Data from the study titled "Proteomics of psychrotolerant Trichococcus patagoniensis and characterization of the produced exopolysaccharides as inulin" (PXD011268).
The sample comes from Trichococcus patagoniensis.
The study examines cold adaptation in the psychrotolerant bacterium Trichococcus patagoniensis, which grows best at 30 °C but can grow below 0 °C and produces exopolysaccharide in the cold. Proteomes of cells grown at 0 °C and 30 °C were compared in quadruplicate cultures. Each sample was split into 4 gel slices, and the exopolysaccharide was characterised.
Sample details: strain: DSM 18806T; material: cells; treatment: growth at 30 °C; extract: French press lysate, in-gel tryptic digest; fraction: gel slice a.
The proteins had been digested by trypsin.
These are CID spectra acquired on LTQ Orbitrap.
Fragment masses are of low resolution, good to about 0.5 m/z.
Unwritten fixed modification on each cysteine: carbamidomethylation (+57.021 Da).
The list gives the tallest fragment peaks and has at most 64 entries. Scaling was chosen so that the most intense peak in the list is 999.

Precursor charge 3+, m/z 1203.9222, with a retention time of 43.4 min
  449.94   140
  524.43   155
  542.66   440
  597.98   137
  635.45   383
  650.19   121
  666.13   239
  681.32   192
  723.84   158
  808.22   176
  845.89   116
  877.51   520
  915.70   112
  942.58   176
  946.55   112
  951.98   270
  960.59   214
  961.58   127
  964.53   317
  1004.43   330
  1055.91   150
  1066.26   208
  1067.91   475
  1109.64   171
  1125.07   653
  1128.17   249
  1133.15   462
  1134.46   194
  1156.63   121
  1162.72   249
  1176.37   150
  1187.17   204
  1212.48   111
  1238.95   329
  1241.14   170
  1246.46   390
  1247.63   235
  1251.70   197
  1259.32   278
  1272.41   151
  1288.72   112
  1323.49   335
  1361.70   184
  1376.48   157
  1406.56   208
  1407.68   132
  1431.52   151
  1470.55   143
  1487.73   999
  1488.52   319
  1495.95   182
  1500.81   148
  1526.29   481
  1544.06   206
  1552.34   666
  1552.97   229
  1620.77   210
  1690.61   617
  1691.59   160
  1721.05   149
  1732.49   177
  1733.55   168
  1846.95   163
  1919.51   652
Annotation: y5+ (635.45), y7+ +IE (877.51), y8+ +S (964.53), y15+ (1690.61), y15++ (845.89), y19++ (1067.91), y20++ +N (1125.07), y22++ +ID (1238.95), y27++ (1526.29), b9+ (1004.43), b11+ +EI (1246.46), b12+ +D (1361.70), b12++ (681.32), b17+ (1919.51), b17++ (960.59), b19++ +PD (1066.26), b23++ (1259.32), b24++ +Q (1323.49), b28++ (1552.34), b31++ +PYV (1732.49), y30+++ or b10+ (1133.15), b11+ isotope (1247.63), y15+ isotope (1691.59)
Best candidate: VNKTDGEFLEIDNPSEMPDATTIQSIEEPYVK
Match probability: 90%
Mass error: +10.2 ppm | Intensity explained: 51% | Bond coverage: 14 of 31 | Organism: Trichococcus patagoniensis | Observed mass: 3608.745 Da | Order not fixed by the main ion series: V1-D5, G6-L9, P14-M17, P18-D19, A20-I23, I26-E27, P29-V31